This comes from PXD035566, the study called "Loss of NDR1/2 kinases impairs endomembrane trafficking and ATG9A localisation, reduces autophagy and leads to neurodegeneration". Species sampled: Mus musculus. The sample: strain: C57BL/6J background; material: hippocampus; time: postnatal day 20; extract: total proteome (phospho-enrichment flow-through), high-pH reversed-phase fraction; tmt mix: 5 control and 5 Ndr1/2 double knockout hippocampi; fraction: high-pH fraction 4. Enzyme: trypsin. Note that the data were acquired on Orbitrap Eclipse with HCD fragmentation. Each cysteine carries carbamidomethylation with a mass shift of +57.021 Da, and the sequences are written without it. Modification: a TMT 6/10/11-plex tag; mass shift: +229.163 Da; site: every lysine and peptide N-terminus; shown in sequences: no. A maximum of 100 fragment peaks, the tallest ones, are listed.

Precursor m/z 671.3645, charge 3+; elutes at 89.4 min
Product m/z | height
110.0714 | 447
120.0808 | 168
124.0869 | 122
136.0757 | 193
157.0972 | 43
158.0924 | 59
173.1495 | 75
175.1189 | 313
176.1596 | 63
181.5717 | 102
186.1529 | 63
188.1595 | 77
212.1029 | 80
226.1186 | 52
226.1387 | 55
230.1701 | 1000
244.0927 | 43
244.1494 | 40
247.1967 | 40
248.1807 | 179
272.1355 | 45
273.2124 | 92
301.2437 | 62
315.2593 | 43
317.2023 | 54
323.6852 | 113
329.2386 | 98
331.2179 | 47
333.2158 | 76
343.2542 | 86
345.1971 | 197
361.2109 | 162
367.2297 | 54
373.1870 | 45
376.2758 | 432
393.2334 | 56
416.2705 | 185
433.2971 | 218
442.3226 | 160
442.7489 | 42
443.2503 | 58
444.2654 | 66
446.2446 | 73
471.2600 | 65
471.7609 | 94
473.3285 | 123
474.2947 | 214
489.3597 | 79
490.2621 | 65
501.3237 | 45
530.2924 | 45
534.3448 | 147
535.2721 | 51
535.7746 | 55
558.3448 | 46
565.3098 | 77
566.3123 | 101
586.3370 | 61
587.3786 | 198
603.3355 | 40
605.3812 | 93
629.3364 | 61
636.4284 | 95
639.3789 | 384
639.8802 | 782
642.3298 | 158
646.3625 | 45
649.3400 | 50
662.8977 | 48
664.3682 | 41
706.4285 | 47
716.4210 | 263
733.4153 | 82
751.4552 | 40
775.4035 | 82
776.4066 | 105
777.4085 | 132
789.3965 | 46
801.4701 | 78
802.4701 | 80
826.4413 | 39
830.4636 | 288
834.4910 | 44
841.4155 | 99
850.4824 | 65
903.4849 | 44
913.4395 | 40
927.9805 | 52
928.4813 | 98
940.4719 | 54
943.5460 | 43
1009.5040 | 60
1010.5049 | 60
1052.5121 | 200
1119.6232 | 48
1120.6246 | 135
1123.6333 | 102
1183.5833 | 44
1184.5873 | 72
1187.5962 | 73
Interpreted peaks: y(1) 175.1189 | y(4) 490.2621 | y(5) 646.3625 | y(5)^2+ 323.6852 | y(9)^2+ 535.2721 | b(1) 361.2109 | b(2) 474.2947 | b(3) 587.3786 | b(4) 716.4210 | b(5) 830.4636 | b(6) 943.5460 | b(12)^2+ 826.4413 | y(1)-NH3 158.0924 | y(5)-NH3 629.3364 | y(7)-NH3 841.4155 | y(9)-NH3 1052.5121 | a(1) 333.2158 | a(5) 802.4701 | cleaved tag 230.1701 | y(9)^2+ M+1 535.7746
Top hit: MILENIPNPDREVSR
Conf.: near certain, 99%
Close rivals: none
Formula: C83[13C]4H147N24[15N]O27S | Calculated mass: 2011.0723 Da | Cleavages seen: 10 of 14 | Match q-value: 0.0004 | From protein: N-alpha-acetyltransferase 35, NatC auxiliary subunit (Naa35, Q6PHQ8) | Residues: 668-682 | Taxon: Mus musculus | Precursor neutral mass: 2011.072 Da | Order taken from the database: P7-D10, V13-S14